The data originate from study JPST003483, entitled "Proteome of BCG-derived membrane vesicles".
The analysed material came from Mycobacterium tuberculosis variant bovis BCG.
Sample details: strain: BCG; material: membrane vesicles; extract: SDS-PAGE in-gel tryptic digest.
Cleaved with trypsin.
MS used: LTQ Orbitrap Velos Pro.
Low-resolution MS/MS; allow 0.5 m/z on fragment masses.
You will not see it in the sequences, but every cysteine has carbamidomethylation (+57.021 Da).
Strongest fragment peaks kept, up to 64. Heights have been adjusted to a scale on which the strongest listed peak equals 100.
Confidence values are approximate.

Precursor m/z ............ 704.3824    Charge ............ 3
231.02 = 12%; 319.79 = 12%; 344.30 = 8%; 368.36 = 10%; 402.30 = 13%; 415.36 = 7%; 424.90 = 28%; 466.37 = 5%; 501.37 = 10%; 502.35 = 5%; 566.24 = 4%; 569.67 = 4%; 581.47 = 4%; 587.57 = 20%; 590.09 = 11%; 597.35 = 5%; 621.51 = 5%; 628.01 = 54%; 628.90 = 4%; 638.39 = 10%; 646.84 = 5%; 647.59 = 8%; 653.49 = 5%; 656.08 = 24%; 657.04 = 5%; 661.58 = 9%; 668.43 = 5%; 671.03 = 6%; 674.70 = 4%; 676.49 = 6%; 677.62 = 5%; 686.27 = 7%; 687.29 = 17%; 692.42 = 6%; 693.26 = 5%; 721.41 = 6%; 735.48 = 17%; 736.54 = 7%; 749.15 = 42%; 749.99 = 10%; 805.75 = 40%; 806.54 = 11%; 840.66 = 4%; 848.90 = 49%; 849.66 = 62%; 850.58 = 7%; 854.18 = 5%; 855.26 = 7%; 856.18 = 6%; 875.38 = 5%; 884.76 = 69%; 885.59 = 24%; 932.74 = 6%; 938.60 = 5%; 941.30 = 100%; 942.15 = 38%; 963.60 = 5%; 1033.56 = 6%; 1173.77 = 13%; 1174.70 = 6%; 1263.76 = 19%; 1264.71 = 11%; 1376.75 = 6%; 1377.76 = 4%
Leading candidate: TELASLADHPIDLPHVIGGR, probability 99%
Modified residues: none | Matched intensity: 67% | Cleavages seen: 14 of 19
Fragment assignments: 231.02 b(2) | 319.79 y(6)^2+ | 344.30 b(3) | 368.36 y(7)^2+ | 402.30 y(4) | 415.36 b(4) | 424.90 y(8)^2+ | 501.37 y(5) | 587.57 y(11)^2+ | 590.09 y(17)^3+ | 597.35 b(6)-18 | 628.01 y(18)^3+ | 638.39 y(6) | 656.08 y(12)^2+ | 668.43 b(7)-18 | 686.27 b(7) | 735.48 y(7) | 736.54 y(7) 13C | 749.15 y(14)^2+ | 805.75 y(15)^2+ | 848.90 y(16)^2+ | 884.76 y(17)^2+ | 938.60 b(9) | 941.30 y(18)^2+ | 963.60 y(9) | 1173.77 y(11) | 1174.70 y(11) 13C | 1263.76 b(12) | 1264.71 b(12) 13C | 1376.75 b(13) | 1377.76 b(13) 13C